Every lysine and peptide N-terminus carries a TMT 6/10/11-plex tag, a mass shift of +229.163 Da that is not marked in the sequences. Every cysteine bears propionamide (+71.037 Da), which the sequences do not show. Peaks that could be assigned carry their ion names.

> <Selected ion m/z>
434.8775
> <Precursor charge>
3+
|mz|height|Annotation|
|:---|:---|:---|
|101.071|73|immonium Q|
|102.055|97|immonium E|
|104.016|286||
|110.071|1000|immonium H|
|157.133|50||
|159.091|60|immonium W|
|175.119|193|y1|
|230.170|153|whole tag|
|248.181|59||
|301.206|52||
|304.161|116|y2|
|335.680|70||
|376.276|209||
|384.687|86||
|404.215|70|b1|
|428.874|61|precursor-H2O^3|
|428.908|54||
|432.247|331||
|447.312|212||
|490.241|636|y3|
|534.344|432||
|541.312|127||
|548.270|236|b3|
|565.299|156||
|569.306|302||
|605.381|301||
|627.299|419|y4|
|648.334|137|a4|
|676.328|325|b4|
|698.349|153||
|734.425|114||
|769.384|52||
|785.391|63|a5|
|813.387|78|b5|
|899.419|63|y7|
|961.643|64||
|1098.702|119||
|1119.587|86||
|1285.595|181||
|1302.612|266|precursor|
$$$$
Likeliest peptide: CSGQHWER
ID confidence: very strong
Not ruled out: none
Modifications: only the fixed ones
Monoisotopic mass: 1301.6138 Da
Error: -2.4 ppm
Share of listed intensity explained: 54%
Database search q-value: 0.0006
From protein: Stromal cell-derived factor 2-like protein 1 (Sdf2l1, Q9ESP1)
Observed mass: 1301.611 Da
Order not shown by the fragments: S2-G3

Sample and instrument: The sample originates from Mus musculus. Experimental condition: material: brain myelin; mixed conditions: wild type and FA2H knockout at 6, 13 and 17 months. Proteins were subjected to digestion with trypsin. The data come from LTQ Orbitrap Velos. Fragment m/z values are singly charged equivalents where a charge could be assigned, and as recorded otherwise.